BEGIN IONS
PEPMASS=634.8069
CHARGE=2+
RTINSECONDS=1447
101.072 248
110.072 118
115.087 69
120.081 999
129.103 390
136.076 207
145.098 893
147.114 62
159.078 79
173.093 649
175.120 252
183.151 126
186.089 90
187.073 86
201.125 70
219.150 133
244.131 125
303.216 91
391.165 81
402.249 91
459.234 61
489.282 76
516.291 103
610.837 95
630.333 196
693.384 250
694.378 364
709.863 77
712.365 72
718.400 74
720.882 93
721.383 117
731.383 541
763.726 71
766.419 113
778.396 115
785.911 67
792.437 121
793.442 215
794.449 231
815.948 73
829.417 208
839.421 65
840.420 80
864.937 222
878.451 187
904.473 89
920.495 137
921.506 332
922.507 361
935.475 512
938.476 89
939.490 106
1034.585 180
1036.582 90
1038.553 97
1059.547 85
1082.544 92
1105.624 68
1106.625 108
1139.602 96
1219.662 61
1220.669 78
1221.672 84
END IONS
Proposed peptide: ADFGFTNNGGLR, 99%
Mods: none
Theoretical neutral mass: 1267.5945 Da
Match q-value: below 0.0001
Taxon: Acididesulfobacillus acetoxydans
Precursor neutral mass: 1267.599 Da
Residues the ladder does not order: A1-D2, G9-L11
Interpreted peaks: 120.08 is Imm-F, 159.08 is a2+, 175.12 is y1+, 187.07 is b2+, 391.17 is b4+, 402.25 is y4+, 459.23 is y9-H2O++, 516.29 is y5+, 630.33 is y6+, 731.38 is y7+, 878.45 is y8+, 935.48 is y9+, 1082.54 is y10+
Probable co-eluting peptide: TAATDGYNAIQVGFGEKR (3+), giving 173.09 is b2+, 244.13 is b3+, 303.22 is y2+, 489.28 is y4+, 792.44 is y7+, 920.50 is y8+

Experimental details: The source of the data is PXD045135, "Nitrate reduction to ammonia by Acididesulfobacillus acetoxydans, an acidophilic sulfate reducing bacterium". This sample is of Acididesulfobacillus acetoxydans origin. Sample details: strain: DSM 29876; material: cells; medium: anoxic basal medium with glycerol and yeast extract; time: mid-exponential phase; treatment: nitrate as electron acceptor (20 mM nitrate). Proteolytic enzyme: trypsin. Instrument and fragmentation method: Orbitrap Exploris 480, HCD.